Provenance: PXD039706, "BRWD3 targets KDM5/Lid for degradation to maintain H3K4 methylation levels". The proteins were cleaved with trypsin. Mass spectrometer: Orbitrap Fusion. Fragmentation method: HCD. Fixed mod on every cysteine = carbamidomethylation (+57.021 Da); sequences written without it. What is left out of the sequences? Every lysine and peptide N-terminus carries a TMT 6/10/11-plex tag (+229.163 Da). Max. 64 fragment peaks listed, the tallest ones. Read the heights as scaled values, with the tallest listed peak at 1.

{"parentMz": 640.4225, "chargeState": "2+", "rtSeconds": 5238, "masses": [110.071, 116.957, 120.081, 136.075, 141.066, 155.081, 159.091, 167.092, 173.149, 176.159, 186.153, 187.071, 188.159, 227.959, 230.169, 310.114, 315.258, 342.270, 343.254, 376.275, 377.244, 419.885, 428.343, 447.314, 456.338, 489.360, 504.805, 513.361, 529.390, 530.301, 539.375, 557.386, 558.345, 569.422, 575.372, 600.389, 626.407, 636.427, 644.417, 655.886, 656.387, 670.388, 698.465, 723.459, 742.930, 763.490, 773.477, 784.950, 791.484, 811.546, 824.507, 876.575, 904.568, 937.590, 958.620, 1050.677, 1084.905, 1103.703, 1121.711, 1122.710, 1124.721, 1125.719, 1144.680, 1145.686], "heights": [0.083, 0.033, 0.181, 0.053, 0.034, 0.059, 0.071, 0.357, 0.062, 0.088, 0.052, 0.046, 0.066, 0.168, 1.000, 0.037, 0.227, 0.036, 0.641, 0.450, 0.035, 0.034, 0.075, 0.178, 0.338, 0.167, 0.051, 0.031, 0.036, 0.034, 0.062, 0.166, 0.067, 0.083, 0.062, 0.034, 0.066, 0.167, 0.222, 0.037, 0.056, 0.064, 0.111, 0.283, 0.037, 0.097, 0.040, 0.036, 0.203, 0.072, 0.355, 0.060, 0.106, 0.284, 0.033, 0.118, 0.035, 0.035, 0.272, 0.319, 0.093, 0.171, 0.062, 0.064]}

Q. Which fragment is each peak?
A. y1 +K = 376.28, y2 +L = 489.36, y3 +F = 636.43, y4 +S = 723.46, y5 +T = 824.51, y6 +L = 937.59, b1 +L = 343.25, b2 +L = 456.34, b3 +T = 557.39, b4 +S = 644.42, b5 +F = 791.48, b6 +L = 904.57, b3-H2O = 539.38, b4-H2O = 626.41, b5-H2O = 773.48, a1 = 315.26, a2 = 428.34, a3 = 529.39, a5 = 763.49, a6 = 876.58, F immonium = 120.08, intact tag = 230.17

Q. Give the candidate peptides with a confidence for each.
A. LLTSFLK
Confidence: high, 99%